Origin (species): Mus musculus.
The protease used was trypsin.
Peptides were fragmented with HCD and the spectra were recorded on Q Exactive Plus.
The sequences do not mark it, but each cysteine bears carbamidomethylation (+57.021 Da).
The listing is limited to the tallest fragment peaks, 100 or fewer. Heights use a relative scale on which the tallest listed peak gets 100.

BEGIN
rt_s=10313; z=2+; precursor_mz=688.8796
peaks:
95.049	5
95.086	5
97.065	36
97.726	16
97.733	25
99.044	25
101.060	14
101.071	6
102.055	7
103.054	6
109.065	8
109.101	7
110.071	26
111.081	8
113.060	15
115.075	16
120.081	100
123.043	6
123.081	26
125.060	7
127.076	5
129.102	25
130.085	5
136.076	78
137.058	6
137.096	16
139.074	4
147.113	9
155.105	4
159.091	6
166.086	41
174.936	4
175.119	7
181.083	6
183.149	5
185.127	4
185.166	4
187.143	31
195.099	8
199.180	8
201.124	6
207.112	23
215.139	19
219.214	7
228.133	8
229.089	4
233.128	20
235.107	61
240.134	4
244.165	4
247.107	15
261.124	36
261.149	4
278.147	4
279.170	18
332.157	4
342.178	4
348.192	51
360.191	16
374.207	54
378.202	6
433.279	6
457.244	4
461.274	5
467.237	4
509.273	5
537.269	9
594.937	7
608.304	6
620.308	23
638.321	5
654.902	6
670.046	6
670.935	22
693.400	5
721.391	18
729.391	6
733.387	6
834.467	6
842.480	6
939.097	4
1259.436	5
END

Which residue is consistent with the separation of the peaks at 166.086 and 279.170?
The gap equals 113.084 and corresponds to leucine or isoleucine (L/I), which has a residue mass of 113.084.

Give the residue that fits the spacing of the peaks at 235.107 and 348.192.
The interval measures 113.085 and matches leucine or isoleucine (L/I), residue mass 113.084.

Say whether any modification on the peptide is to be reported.
No modifications to list.

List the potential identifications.
YALLPYLYTLF
Probability correct: 99%
Other possibilities: none in contention

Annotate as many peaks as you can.
y1 166.09
y2 279.17
b2 235.11
b3 348.19
b4 461.27
b6 721.39
a2 207.11
a4 433.28
a6 693.40
int LYT-H2O 360.19
int LPY 374.21
int LYT 378.20
int PYLY 537.27
int PYLYT 638.32
imm(F) 120.08
imm(Y) 136.08

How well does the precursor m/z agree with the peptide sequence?
Compared with the calculated m/z (688.8787), the error amounts to +1.4 ppm.

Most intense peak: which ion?
m/z 120.081, ion imm(F), the immonium ion of phenylalanine.